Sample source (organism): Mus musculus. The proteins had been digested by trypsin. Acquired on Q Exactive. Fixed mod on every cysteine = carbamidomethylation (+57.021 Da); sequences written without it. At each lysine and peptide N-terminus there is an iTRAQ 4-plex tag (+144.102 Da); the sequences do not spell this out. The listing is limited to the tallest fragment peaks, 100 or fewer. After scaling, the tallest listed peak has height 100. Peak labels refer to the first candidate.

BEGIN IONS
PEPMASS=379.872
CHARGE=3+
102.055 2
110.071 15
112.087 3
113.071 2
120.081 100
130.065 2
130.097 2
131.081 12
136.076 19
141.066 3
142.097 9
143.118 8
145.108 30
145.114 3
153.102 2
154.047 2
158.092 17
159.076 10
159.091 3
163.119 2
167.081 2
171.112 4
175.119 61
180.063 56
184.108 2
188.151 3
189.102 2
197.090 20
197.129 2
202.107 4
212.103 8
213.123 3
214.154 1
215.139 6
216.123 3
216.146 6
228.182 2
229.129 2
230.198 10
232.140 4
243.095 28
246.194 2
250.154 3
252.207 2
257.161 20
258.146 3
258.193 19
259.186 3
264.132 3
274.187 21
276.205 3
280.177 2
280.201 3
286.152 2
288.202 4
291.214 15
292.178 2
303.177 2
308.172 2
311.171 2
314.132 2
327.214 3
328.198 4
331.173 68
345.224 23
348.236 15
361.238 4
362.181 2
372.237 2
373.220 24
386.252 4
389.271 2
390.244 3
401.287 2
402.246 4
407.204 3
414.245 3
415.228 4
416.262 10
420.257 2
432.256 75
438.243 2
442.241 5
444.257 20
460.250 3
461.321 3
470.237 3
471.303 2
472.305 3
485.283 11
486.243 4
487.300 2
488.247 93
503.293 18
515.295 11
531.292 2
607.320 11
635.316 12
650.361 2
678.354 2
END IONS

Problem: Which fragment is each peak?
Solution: [(175.119, "y1+"), (274.187, "y2+"), (345.224, "y3+"), (432.256, "y4+"), (503.293, "y5+"), (650.361, "y6+"), (258.193, "b1+"), (373.220, "b2+"), (488.247, "b3+"), (635.316, "b4+"), (158.092, "y1-NH3+"), (257.161, "y2-NH3+"), (327.214, "y3-H2O+"), (328.198, "y3-NH3+"), (414.245, "y4-H2O+"), (415.228, "y4-NH3+"), (485.283, "y5-H2O+"), (470.237, "b3-H2O+"), (230.198, "a1+"), (460.250, "a3+"), (607.320, "a4+"), (131.081, "internal-AS-CO"), (141.066, "internal-AS-H2O"), (143.118, "internal-AV-CO"), (159.076, "internal-AS"), (171.112, "internal-AV"), (258.146, "internal-SAV"), (112.087, "imm R-NH3"), (120.081, "imm F"), (145.108, "whole tag")]

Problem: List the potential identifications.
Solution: LN(deam)DFASAVR (99%)